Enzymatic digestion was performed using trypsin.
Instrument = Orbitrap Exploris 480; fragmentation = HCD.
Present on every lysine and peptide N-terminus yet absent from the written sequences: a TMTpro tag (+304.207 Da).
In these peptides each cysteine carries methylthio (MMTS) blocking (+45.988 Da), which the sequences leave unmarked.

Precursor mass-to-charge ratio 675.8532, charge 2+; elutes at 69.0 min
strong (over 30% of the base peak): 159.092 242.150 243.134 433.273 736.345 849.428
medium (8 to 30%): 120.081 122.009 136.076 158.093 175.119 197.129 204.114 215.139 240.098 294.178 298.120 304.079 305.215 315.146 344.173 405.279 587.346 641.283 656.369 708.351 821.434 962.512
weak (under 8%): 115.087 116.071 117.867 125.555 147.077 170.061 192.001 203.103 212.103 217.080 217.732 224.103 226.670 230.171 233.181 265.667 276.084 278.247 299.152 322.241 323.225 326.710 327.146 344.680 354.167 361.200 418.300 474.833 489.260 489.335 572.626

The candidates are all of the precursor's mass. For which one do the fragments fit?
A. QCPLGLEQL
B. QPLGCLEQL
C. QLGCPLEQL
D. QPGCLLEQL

Answer: D (QPGCLLEQL). Tally of matched b and y ions: 3 for A, 3 for B, 3 for C and 5 for D.

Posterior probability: 0.95
Annotated peaks: 433.273 -> b1 | 587.346 -> b3 | 736.345 -> b4 | 849.428 -> b5 | 962.512 -> b6 | 242.150 -> y2-H2O | 243.134 -> y2-NH3 | 405.279 -> a1 | 708.351 -> a4 | 821.434 -> a5 | 304.079 -> PGC internal | 305.215 -> whole tag